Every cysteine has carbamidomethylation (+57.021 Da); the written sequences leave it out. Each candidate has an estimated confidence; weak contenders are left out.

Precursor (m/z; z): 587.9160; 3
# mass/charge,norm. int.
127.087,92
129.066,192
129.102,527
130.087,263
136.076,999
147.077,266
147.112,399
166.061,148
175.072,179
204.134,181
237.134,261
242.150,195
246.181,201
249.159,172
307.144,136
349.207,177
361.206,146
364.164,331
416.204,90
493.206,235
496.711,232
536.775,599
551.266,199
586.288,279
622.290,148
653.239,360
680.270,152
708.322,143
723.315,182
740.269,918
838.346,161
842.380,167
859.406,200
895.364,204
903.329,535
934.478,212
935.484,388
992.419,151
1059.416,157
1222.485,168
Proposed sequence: (+43.01)-SSGKHYGVYSCEGCK [99%]
Modified residues: carbamylation on the N-terminus | Calculated monoisotopic mass: 1760.7247 Da | Error: +0.9 ppm | Measured neutral mass: 1760.726 Da | Order taken from the database: S1-K4, G7-V8
Explained peaks:
mz,ion
136.08,imm(Y)
740.27,y6
903.33,y7
129.10,y1-H2O
147.11,y1
653.24,y5
364.16,y3
130.09,y1-NH3
493.21,y4
859.41,b8
1222.49,y10
842.38,b8-NH3
1059.42,y9
680.27,y11++
307.14,y2

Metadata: Species of origin: Homo sapiens. The sample: strain: LoVo. The protease here was trypsin. These are HCD spectra.